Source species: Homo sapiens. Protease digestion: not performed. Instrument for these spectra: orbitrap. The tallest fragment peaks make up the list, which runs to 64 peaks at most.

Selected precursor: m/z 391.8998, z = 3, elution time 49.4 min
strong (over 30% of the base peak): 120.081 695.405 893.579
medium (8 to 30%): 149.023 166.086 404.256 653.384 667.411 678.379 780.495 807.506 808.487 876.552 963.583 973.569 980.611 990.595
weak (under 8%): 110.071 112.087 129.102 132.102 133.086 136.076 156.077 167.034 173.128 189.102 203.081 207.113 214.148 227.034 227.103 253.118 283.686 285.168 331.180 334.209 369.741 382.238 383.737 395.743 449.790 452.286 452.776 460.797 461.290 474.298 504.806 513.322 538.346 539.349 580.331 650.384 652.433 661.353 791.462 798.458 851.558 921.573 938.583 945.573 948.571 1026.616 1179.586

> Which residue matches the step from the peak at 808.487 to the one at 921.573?
A difference of 113.086 is observed; it matches leucine or isoleucine (L/I), residue mass 113.084.

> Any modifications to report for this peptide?
Nope.

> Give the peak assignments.
y1+ +F: 166.086
y2+ +S: 253.118
b4++: 283.686
b5+ +E: 695.405
b6+ +I: 808.487
b7+ +L: 921.573
b7++: 461.290
b8++ +S: 504.806
b3-NH3+: 452.286
b5-NH3+: 678.379
b6-NH3+: 791.462
b6-H2O++: 395.743
b7-NH3++: 452.776
b8-H2O+: 990.595
a5+: 667.411
a6+: 780.495
a7+: 893.579
int. PE: 227.103
imm R-NH3: 112.087
imm F: 120.081

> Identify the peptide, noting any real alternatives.
RRRPEILSF
P(correct): 0.99

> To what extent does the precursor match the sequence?
m/z calculated: 391.8999. Resulting error: -0.2 ppm.

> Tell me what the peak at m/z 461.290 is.
The peak at m/z 461.290 belongs to b7++, i.e. the first 7 residues (RRRPEIL), charge 2+.

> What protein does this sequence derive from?
Integrator complex subunit 1 (INTS1, Q8N201), residues 2075 to 2083.